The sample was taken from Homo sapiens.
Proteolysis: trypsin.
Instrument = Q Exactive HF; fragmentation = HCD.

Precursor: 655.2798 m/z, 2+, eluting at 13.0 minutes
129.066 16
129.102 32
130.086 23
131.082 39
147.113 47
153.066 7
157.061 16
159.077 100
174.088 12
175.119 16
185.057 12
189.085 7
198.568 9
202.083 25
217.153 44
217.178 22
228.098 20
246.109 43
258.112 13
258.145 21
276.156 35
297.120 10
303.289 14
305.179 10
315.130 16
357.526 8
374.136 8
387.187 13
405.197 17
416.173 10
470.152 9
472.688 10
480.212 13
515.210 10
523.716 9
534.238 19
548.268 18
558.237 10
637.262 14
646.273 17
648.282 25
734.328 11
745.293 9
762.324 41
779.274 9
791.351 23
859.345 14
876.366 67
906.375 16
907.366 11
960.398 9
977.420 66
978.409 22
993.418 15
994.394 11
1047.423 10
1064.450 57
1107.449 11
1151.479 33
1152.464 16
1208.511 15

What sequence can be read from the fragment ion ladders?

The neutral mass of the precursor (m/z 655.2798, 2+) is 1308.545 Da.

y ions: C-terminus first, starting mass water plus a proton (19.018):
y1 147.113: +128.095 = K
y2 276.156: +129.043 = E
y3 405.197: +129.041 = E
y4 534.238: +129.041 = E
y5 648.282: +114.044 = N
y6 762.324: +114.042 = N
y7 876.366: +114.042 = N
y8 977.420: +101.054 = T
y9 1064.450: +87.030 = S
y10 1151.479: +87.029 = S
y11 1208.511: +57.032 = G
From the final y ion to the whole peptide (MH+): 101.04 = T

b ladder, starting at 1.007 for a proton, read from the N-terminus:
b2 159.077: +158.070 = a gap that fits A + S, or G + T (order open)
b3 246.109: +87.032 = S

matched_peptide = TGSSTNNNEEEK; calculated_mass = 1308.543 Da.

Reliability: high, 99%
Marked peaks: y1-H2O at 129.102; y1-NH3 at 130.086; a2 at 131.082; y1 at 147.113; b2 at 159.077; internal-ST at 189.085; b3-H2O at 228.098; b3 at 246.109; y2-H2O at 258.145; y2 at 276.156; b4-H2O at 315.130; y3-H2O at 387.187; y3 at 405.197; b5-H2O at 416.173; y8-H2O++ at 480.212; y9-H2O++ at 523.716; y4 at 534.238; precursor-H2O++ at 646.273; y5 at 648.282; y6-NH3 at 745.293; y6 at 762.324; y7-NH3 at 859.345; y7 at 876.366; y8-NH3 at 960.398; y8 at 977.420; y9-NH3 at 1047.423; y9 at 1064.450; y10 at 1151.479; y11 at 1208.511